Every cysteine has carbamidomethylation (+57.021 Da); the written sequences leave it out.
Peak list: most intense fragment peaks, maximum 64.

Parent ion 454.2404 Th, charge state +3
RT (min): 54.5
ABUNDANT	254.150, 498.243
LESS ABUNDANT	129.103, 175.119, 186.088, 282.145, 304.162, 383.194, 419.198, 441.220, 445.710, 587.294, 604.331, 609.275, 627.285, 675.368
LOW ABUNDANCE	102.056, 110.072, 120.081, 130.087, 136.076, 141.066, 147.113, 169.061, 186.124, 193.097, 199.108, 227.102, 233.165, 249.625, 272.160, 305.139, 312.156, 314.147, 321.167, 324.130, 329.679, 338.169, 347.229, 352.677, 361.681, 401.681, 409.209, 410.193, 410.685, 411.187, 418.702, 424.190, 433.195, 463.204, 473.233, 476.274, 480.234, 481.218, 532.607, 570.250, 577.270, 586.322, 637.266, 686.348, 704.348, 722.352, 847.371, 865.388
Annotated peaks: 147.113 = y1 | 347.229 = y3 | 476.274 = y4 | 604.331 = y5 | 675.368 = y6 | 186.124 = b2 | 473.233 = b5 | 686.348 = b7 | 129.103 = y1-H2O | 130.087 = y1-NH3 | 586.322 = y5-H2O | 570.250 = b6-NH3 | 102.056 = imm. E
Candidates, best first: {"GKESANVAQESLK": "99%"}
Elemental formula: C56H97N17O22
Matched intensity: 16%
Bond coverage: 7 of 12
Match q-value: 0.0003
Protein match: Endonuclease CUE2 (CUE2, P36075)
Position in protein: 206-218
Species: Saccharomyces cerevisiae

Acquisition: The sample comes from Saccharomyces cerevisiae. The sample: treatment: anti-FLAG pull-down (bait Xrn1-FLAG); extract: SDS-PAGE in-gel tryptic digest. The protease here was trypsin. These are HCD spectra acquired on Q Exactive.